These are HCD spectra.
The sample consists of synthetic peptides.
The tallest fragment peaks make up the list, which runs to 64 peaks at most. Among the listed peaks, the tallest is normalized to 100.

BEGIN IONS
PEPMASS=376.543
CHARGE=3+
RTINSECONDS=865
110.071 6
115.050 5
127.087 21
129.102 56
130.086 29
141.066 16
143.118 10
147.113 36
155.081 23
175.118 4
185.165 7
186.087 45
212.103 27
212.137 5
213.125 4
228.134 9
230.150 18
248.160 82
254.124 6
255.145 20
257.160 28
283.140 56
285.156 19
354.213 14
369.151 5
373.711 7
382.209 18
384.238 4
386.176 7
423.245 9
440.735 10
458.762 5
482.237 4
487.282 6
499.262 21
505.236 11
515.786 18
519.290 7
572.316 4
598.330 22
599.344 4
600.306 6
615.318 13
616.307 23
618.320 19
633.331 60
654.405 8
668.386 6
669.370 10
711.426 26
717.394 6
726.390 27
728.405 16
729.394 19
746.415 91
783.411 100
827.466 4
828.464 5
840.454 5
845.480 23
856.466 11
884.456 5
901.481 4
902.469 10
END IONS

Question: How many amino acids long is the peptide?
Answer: The peptide is 11 residues long.

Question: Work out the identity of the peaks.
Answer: 147.113 (y(1) +K) | 248.160 (y(2) +T) | 519.290 (y(4) +RD) | 633.331 (y(5) +N) | 746.415 (y(6) +I) | 373.711 (y(6) 2+) | 845.480 (y(7) +V) | 423.245 (y(7) 2+) | 458.762 (y(8) 2+ +A) | 515.786 (y(10) 2+ +GG) | 155.081 (b(2) +PG) | 212.103 (b(3) +G) | 283.140 (b(4) +A) | 382.209 (b(5) +V) | 440.735 (b(9) 2+) | 129.102 (y(1)-H2O) | 130.086 (y(1)-NH3) | 230.150 (y(2)-H2O) | 615.318 (y(5)-H2O) | 616.307 (y(5)-NH3) | 728.405 (y(6)-H2O) | 729.394 (y(6)-NH3) | 827.466 (y(7)-H2O) | 828.464 (y(7)-NH3) | 127.087 (a(2)) | 255.145 (a(4)) | 354.213 (a(5)) | 115.050 (internal-GG) | 186.087 (internal-GGA) | 228.134 (internal-IN) | 285.156 (internal-GGAV) | 384.238 (internal-INR) | 386.176 (internal-NRD) | 499.262 (internal-INRD)

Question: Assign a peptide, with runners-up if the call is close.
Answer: PGGAVINRDTK (firm, 99%)